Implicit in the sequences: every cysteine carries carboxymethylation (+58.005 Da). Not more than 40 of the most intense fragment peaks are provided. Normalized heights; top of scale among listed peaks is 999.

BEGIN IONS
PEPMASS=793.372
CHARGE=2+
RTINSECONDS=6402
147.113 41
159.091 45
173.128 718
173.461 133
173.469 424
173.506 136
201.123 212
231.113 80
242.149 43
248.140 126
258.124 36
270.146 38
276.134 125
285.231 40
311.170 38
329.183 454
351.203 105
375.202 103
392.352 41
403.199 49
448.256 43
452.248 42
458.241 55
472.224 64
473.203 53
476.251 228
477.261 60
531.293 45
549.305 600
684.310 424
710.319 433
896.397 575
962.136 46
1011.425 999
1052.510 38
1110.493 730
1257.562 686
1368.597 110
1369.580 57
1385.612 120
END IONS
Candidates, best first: {"SIQFVDWCPTGFK": 0.99}
Modified residues: only the fixed ones
Formula: C74H104N16O21S
Theoretical neutral mass: 1584.7283 Da
Intensity explained: 85%
Bond coverage: 10 of 12
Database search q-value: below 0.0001
Order not shown by the fragments: S1-I2, G11-F12
What each peak is:
y1: 147.113
Imm-W: 159.091
a2: 173.128
b2: 201.123
int(IQ): 242.149
int(QF-28): 248.140
int(QF): 276.134
b3-18: 311.170
b3: 329.183
y3: 351.203
int(QFV): 375.202
int(PTGF): 403.199
a4: 448.256
y4: 452.248
b4-18: 458.241
b4: 476.251
y5-18: 531.293
y5: 549.305
y11-18^2: 684.310
y6: 710.319
y7: 896.397
y8: 1011.425
y9: 1110.493
y10: 1257.562
y11-17: 1368.597
y11: 1385.612

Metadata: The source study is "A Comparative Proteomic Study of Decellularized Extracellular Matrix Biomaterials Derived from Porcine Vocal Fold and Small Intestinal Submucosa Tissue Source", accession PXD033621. Sample species: Sus scrofa. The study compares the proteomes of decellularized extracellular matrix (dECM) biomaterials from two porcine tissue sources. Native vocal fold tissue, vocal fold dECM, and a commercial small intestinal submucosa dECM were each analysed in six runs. The proteins were cleaved with trypsin. The mass spectrometer used for acquisition was Orbitrap Fusion.